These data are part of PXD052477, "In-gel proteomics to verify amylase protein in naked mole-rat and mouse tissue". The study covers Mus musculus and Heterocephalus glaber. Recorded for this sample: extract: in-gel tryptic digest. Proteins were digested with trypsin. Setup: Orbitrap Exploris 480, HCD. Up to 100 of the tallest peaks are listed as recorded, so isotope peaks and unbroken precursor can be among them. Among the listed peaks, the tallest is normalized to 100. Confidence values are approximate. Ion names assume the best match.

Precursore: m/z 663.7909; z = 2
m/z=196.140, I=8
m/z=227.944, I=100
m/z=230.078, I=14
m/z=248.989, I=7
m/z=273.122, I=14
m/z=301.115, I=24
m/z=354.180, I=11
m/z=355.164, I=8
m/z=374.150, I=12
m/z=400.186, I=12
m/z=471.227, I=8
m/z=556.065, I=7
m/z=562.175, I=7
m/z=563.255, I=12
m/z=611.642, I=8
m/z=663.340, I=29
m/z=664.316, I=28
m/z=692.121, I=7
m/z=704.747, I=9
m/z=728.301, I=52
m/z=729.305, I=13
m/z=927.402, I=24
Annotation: 230.08 = b3+, 273.12 = a4+, 301.12 = b4+, 354.18 = QPQ internal, 355.16 = PQE internal, 374.15 = y3+, 400.19 = b5+, 471.23 = b6+, 563.26 = PQEHA internal, 728.30 = y6+, 729.31 = y6+ iso1, 927.40 = y8+
Rank 1: GGDAVAQPQEHAM[Oxidation] (0.99)
Molecular formula: C53H83N17O21S
Error: +0.2 ppm
Share of listed intensity explained: 49%
Backbone bonds with an ion: 6 of 12
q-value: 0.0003
Neutral mass: 1325.567 Da